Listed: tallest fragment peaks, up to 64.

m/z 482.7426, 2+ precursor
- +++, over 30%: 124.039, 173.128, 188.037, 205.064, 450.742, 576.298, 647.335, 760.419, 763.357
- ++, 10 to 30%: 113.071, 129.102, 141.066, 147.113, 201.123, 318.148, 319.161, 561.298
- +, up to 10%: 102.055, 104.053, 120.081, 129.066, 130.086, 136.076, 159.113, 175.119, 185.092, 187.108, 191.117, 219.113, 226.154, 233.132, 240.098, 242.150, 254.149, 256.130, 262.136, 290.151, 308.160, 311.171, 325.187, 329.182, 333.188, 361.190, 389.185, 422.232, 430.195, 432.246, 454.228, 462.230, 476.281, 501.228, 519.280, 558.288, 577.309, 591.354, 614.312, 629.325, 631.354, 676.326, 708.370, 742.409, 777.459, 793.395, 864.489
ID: GM(+15.99)LAGSLGDK (prob. 0.99)
Modifications: oxidation on M2; Formula: C39H69N11O15S; Monoisotopic mass: 963.4695 Da; Precursor mass error: +1.2 ppm; Backbone bonds with an ion: 9 of 9
Fragment assignments:
ion	m/z
Imm-M	104.05
AG internal	129.07
y1-H2O	129.10
y1-NH3	130.09
b2-CH4SO	141.07
y1	147.11
SL-CO internal	173.13
SL internal	201.12
b2	205.06
LAG internal	242.15
b3-CH4SO	254.15
y2	262.14
a3	290.15
b3	318.15
y3	319.16
b4-CH4SO	325.19
LAGS internal	329.18
a4	361.19
b4	389.19
y9-CH4SO 2+	422.23
y4	432.25
parent-CH4SO 2+	450.74
y9 2+	454.23
y5	519.28
y6-H2O	558.29
y6	576.30
y7-H2O	629.33
y7	647.34
y8-H2O	742.41
y8	760.42

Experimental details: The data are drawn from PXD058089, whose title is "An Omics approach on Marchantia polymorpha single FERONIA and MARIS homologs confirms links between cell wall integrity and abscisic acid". Taxon: Marchantia polymorpha. Sample details: run type: fraction series; material: thallus with rhizoids; pooled conditions: Tak-1, Tak-2, Mpfer-1, Mpmri-1; extract: strong cation exchange fractionation; fraction: SCX fraction 5. Proteins were proteolysed with trypsin. MS2 spectra: HCD, acquired on Q Exactive Plus.